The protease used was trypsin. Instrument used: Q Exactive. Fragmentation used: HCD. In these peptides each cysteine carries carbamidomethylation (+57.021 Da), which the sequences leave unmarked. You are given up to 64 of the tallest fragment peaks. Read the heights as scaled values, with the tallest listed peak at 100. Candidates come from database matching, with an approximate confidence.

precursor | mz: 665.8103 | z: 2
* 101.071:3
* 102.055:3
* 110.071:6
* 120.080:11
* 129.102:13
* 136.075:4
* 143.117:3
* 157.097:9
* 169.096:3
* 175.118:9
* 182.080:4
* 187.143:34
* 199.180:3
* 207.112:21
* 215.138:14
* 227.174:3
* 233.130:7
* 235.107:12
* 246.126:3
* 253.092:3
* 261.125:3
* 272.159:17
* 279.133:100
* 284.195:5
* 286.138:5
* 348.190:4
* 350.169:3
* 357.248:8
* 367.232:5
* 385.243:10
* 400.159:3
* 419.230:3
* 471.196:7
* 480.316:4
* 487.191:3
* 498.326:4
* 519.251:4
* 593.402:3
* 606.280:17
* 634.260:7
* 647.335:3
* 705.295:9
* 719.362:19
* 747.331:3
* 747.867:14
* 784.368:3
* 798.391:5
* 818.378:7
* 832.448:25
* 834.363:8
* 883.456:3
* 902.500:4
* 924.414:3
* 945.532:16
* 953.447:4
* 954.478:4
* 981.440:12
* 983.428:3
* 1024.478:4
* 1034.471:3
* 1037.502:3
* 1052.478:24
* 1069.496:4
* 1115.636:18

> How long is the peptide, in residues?
11 residues long.

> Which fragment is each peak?
182.08 (y1+), 279.13 (y2+), 350.17 (y3+), 983.43 (y8+), 235.11 (b2+), 348.19 (b3+), 419.23 (b4+), 981.44 (b8+), 1052.48 (b9+), 1034.47 (b9-H2O+), 207.11 (a2+), 953.45 (a8+), 1024.48 (a9+), 169.10 (int. AP), 253.09 (int. HD), 400.16 (int. HDF), 471.20 (int. HDFA), 487.19 (int. AYHD), 110.07 (imm H), 120.08 (imm F), 136.08 (imm Y)

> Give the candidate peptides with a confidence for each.
SFIAYHDFAPY
Confidence: secure

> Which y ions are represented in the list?
y1, y2, y3 and y8.

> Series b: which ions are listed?
b2, b3, b4, b8 and b9.

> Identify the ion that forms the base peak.
The signal at m/z 279.133 is annotated y2+: the last 2 residues (PY), charge 1+.

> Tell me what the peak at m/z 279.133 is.
m/z 279.133 is identified as y2+, representing the last 2 residues (PY), charge 1+.